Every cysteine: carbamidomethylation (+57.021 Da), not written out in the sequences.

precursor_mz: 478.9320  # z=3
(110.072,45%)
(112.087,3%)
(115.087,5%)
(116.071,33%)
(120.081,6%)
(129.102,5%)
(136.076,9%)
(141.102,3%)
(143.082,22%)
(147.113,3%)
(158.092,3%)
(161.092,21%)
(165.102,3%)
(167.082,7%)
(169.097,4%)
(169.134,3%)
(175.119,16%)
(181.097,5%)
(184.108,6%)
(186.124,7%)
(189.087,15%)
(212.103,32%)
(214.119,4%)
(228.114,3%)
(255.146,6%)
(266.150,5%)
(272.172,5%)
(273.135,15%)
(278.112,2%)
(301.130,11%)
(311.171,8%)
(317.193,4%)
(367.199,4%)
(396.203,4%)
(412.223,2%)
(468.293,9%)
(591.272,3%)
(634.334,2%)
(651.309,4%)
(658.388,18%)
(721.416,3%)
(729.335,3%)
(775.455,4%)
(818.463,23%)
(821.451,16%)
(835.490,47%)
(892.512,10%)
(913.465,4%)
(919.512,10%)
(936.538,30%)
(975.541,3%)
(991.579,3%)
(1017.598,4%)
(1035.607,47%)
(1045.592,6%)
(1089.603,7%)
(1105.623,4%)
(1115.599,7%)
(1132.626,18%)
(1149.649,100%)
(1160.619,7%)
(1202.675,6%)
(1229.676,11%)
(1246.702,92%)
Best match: STPNVTPNRPVPR, 99%
PTMs: none; Calculated monoisotopic mass: 1433.7739 Da; Error: +0.2 ppm; Matched intensity: 62%; Cleavages seen: 9 of 12; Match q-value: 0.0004; Precursor neutral mass: 1433.774 Da; Stretches of unproven order: S1-T2, P7-R9
What each peak is:
* 112.09 = immonium R-NH3
* 158.09 = y1-NH3+
* 161.09 = a2+
* 175.12 = y1+
* 184.11 = internal-PN-CO
* 186.12 = y3++
* 189.09 = b2+
* 212.10 = internal-PN
* 214.12 = internal-NV
* 255.15 = y2-NH3+
* 272.17 = y2+
* 311.17 = internal-PNV
* 468.29 = y4+
* 721.42 = y6-NH3+
* 818.46 = y7-NH3+
* 835.49 = y7+
* 919.51 = y8-NH3+
* 936.54 = y8+
* 1017.60 = y9-H2O+
* 1035.61 = y9+
* 1132.63 = y10-NH3+
* 1149.65 = y10+
* 1229.68 = y11-NH3+
* 1246.70 = y11+

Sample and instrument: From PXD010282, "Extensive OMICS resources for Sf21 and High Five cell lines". Species in the dataset: Spodoptera frugiperda and Trichoplusia ni. Sample details: strain: Sf21; material: cells; extract: tryptic peptides, high pH reversed-phase prefractionated; method: MaxQuant Andromeda peak list, HCD FTMS. Proteins were subjected to digestion with trypsin. The peak lists were processed by MaxQuant, which moves fragments of known charge to their 1+ m/z.